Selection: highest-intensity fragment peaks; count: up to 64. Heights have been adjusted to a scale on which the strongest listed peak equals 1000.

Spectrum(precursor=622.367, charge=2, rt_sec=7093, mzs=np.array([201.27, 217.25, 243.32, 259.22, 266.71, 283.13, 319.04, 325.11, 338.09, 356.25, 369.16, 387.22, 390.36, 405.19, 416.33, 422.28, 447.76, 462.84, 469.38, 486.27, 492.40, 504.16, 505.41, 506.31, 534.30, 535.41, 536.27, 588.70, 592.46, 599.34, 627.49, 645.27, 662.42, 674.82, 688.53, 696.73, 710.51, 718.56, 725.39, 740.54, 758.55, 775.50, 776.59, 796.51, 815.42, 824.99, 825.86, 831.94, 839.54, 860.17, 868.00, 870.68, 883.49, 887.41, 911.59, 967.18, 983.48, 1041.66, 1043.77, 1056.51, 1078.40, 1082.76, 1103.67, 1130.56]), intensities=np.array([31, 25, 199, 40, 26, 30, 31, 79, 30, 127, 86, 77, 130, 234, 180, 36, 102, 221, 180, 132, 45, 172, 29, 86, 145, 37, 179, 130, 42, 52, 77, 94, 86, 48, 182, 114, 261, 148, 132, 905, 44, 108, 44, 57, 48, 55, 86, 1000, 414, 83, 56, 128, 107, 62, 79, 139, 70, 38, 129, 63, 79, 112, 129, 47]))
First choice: [+27.9949]-ITLLSALVETR [good, 90%]
Matched intensity: 37%; Protein match: Alpha-1-antichymotrypsin (SERPINA3, P01011); Location: 380-390; Taxon: Homo sapiens; Residues whose order the peaks leave open: I1-T2, E9-R11
Ions assigned: 405.19 y3 | 504.16 y4 | 688.53 y6 | 775.50 y7 | 243.32 b2 | 356.25 b3 | 469.38 b4 | 627.49 b6 | 740.54 b7 | 839.54 b8 | 259.22 y2-NH3 | 387.22 y3-H2O | 486.27 y4-H2O | 758.55 y7-NH3 | 1041.66 a10 | 776.59 y7 M+1

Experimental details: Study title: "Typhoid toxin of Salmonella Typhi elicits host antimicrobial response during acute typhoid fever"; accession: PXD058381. The origin of the sample is Homo sapiens. Sample details: material: blood plasma, immunodepleted of 14 abundant proteins. For digestion, trypsin was used. Mass spectrometer LTQ Orbitrap Elite, fragmentation CID. Fragment m/z values are accurate only to about 0.5.